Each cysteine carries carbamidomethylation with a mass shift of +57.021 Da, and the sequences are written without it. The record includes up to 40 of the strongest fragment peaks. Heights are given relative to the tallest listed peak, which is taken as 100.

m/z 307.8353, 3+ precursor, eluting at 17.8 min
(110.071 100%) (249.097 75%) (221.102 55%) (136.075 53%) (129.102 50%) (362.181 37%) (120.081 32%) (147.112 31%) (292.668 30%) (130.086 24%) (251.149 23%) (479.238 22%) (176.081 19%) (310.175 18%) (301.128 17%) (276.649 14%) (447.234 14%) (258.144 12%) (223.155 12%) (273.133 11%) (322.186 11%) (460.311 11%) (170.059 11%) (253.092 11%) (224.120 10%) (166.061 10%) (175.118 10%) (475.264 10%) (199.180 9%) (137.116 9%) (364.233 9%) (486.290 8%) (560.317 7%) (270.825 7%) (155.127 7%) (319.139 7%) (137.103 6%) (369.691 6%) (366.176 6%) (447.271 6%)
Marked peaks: y1 (147.112); y2 (310.175); y3 (447.234); y3++ (224.120); y4 (560.317); y6+++ (270.825); b2 (249.097); b3 (362.181); b4 (475.264); y1-H2O (129.102); y1-NH3 (130.086); a2 (221.102); a4 (447.271); int(HL-CO) (223.155); int(HL) (251.149); int(HY-CO) (273.133); int(HY) (301.128); int(HLL) (364.233); imm. H (110.071); imm. Y (136.075)
Ranking:
  [-17.0265]-QHLLHYK: 0.98
Modified residues: cyclisation to pyroglutamate on the N-terminus; Chemical formula: C44H64N12O10; Error: -3.0 ppm; Backbone bonds with an ion: 6 of 6; From protein: RNA polymerase II-associated protein 1 (RPAP1, Q9BWH6); Residues: 1348-1354; Precursor neutral mass: 920.484 Da

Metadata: Sample: Homo sapiens. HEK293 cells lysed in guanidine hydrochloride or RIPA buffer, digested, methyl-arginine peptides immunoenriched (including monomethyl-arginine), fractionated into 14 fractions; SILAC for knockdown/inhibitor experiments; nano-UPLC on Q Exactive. Sample details: strain: HEK293; material: cells; extract: total proteome; method: SILAC labelling; fraction: 09. Enzymatic digestion was performed using trypsin. Fragmentation type: HCD.